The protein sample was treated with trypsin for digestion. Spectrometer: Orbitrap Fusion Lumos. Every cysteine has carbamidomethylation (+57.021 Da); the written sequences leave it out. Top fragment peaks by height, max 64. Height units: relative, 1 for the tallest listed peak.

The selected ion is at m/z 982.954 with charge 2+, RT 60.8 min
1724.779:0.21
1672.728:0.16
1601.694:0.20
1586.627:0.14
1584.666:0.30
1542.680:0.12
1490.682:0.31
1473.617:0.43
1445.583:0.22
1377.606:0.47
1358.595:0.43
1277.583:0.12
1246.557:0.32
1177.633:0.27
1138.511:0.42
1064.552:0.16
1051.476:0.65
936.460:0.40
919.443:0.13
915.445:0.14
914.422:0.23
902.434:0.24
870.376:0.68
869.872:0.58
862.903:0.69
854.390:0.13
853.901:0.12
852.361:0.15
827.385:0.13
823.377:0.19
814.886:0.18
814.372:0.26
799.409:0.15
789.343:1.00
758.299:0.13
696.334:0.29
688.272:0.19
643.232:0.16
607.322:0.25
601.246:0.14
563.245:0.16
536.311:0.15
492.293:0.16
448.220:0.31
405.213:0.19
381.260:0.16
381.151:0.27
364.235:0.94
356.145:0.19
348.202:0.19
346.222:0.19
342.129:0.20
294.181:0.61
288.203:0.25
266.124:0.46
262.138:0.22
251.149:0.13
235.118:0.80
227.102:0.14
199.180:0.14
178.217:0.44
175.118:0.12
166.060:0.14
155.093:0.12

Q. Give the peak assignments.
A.
294.181: y2
536.311: y4
696.334: y5
1051.476: y8
1138.511: y9
1358.595: y11
1473.617: y12
1601.694: y13
869.872: y14 2+
364.235: b3
492.293: b4
607.322: b5
914.422: b8
1542.680: b13
405.213: y3-H2O
1584.666: y13-NH3
346.222: b3-H2O
199.180: a2
356.145: PEE internal
381.151: HQD internal
758.299: PEECLE internal
870.376: y14 2+ isotope

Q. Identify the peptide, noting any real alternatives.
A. IIHQDGYSPEECLEFK (99%)
Looks chimeric with: IKPHLMSQELPEDWDK/2 at m/z 983.49, with y2 262.138, y3 448.220, y4 563.245, y6 789.343, b9 1064.552, b10 1177.633, y10 1246.557, y11 1377.606, y12 1490.682